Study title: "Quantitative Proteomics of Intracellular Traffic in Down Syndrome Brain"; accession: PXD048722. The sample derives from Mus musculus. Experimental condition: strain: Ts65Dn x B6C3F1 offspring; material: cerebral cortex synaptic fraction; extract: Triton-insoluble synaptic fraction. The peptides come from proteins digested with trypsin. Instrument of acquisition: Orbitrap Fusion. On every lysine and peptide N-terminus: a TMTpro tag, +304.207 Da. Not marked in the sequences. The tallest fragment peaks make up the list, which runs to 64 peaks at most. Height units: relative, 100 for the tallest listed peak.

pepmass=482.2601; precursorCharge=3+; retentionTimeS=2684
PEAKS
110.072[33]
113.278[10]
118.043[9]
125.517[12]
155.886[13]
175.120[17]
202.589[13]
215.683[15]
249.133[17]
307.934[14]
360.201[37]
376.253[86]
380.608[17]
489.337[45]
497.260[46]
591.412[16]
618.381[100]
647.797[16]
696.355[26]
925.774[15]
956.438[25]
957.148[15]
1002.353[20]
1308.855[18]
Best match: AIEMAQHGQR
Reliability: high, 99%
Modifications: only the fixed ones
Chemical formula: C54[13C]7H102N18[15N]2O18S
Theoretical neutral mass: 1443.7577 Da
Mass error: +0.5 ppm
Matched intensity: 68%
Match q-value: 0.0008
Protein's organism: Mus musculus
Measured neutral mass: 1443.758 Da
Peak annotations: immonium H at 110.07, y1 at 175.12, y4^2 at 249.13, y3 at 360.20, b1 at 376.25, b2 at 489.34, y4 at 497.26, b3 at 618.38, y6 at 696.36, y8 at 956.44